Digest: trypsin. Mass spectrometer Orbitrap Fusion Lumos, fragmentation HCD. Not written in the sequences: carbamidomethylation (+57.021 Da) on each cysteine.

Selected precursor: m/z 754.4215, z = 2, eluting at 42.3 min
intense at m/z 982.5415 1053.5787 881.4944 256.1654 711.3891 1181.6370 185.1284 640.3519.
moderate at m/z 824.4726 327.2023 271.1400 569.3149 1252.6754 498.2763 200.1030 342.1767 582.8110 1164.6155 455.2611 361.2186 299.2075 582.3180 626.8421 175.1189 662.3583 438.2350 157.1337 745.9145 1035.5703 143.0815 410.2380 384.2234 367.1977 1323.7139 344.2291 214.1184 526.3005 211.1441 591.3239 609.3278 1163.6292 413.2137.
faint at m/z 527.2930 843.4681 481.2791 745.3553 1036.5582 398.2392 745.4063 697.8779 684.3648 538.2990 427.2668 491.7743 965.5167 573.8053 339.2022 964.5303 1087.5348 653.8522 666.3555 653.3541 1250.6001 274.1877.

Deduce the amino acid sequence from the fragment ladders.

The precursor appears at m/z 754.4215 with charge 2+; its neutral mass is 1506.828 Da.

The y ions, taken from the C-terminus, build up from water plus a proton (19.018):
y1 175.1189: +156.1011 = R
y2 274.1877: +99.0688 = V
y3 361.2186: +87.0309 = S
y4 498.2763: +137.0577 = H
y5 569.3149: +71.0386 = A
y6 640.3519: +71.0370 = A
y7 711.3891: +71.0372 = A
y8 824.4726: +113.0835 = L/I
y9 881.4944: +57.0218 = G
y10 982.5415: +101.0471 = T
y11 1053.5787: +71.0372 = A
y12 1181.6370: +128.0583 = Q
y13 1252.6754: +71.0384 = A
y14 1323.7139: +71.0385 = A
Taking the last y ion from MH+ leaves 184.12 = a gap that could be A + L/I

b series, read from the N-terminus, beginning at a proton (1.007):
b2 185.1284: +184.1211 = a gap that could be A + L/I
b3 256.1654: +71.0370 = A
b4 327.2023: +71.0369 = A
b5 455.2611: +128.0588 = Q
b6 526.3005: +71.0394 = A
b8 684.3648: +158.0643 = a gap that could be A + S, or G + T

What the steps support is <gap 184.1211>AAQATGLAAAHSVR; they leave the rest open. L = Leu or Ile.

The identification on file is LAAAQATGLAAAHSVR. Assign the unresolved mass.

LA accounts for the 184.1211 gap (calc. 184.121).
Its calculated mass is 1506.827 Da, and the precursor gives 1506.828.

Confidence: 0.99
Identified fragments: AA internal = 143.0815, a2+ = 157.1337, y1+ = 175.1189, b2+ = 185.1284, AQ internal = 200.1030, AAA internal = 214.1184, b3+ = 256.1654, AAQ internal = 271.1400, y2+ = 274.1877, a4+ = 299.2075, b4+ = 327.2023, AAAQ internal = 342.1767, y3+ = 361.2186, a5+ = 427.2668, b5-NH3+ = 438.2350, b5+ = 455.2611, y10++ = 491.7743, y4+ = 498.2763, b6+ = 526.3005, y11++ = 527.2930, y5+ = 569.3149, y12-H2O++ = 582.3180, y12-NH3++ = 582.8110, y12++ = 591.3239, y13++ = 626.8421, y6+ = 640.3519, y14-H2O++ = 653.3541, y14-NH3++ = 653.8522, y14++ = 662.3583, b8-H2O+ = 666.3555, b8+ = 684.3648, y15++ = 697.8779, y7+ = 711.3891, y8+ = 824.4726, y9+ = 881.4944, y10-H2O+ = 964.5303, y10-NH3+ = 965.5167, y10+ = 982.5415, y11-H2O+ = 1035.5703, y11-NH3+ = 1036.5582, y11+ = 1053.5787, y12-H2O+ = 1163.6292, y12-NH3+ = 1164.6155, y12+ = 1181.6370, y13+ = 1252.6754, y14+ = 1323.7139